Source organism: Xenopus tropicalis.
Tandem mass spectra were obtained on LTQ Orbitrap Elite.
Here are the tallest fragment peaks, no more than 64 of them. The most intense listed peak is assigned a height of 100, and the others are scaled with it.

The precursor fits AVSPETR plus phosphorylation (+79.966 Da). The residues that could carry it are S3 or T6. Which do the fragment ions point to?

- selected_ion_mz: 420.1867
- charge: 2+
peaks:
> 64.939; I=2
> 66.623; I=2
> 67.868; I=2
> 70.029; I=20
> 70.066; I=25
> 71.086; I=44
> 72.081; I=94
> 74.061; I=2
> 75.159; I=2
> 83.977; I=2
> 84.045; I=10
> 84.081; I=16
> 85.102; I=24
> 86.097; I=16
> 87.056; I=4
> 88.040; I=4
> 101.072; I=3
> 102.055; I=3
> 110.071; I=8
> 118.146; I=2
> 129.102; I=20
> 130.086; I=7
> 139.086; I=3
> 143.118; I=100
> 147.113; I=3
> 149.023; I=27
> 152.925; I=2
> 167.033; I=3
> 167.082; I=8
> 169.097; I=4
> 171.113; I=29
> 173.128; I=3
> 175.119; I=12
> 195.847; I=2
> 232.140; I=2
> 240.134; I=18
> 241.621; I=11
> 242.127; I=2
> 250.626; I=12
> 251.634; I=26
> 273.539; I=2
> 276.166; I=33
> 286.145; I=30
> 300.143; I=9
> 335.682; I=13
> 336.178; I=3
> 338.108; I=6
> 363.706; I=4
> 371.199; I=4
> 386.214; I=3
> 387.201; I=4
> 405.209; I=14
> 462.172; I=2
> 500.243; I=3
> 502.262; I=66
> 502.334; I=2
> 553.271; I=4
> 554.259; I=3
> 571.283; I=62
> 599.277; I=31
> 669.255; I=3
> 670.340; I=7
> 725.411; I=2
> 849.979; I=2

The signal assigned to y4++ at 251.634, y2 at 276.166 and y4 at 502.262 is compatible with S3 and not with T6. Position of the modification: S3. Written out: AVS[+79.9663]PETR.

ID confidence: 99%
Peak assignments: 70.066 (imm. P); 72.081 (imm. V); 74.061 (imm. T); 84.045 (imm. E-H2O); 102.055 (imm. E); 143.118 (a2); 171.113 (b2); 175.119 (y1); 240.134 (b3-H3PO4); 251.634 (y4++); 276.166 (y2); 286.145 (y5-H3PO4++); 335.682 (y6-H3PO4++); 336.178 (y6-H3PO4++ M+1); 338.108 (b3); 371.199 (precursor-H3PO4++); 387.201 (y3-H2O); 405.209 (y3); 502.262 (y4); 571.283 (y5-H3PO4); 669.255 (y5)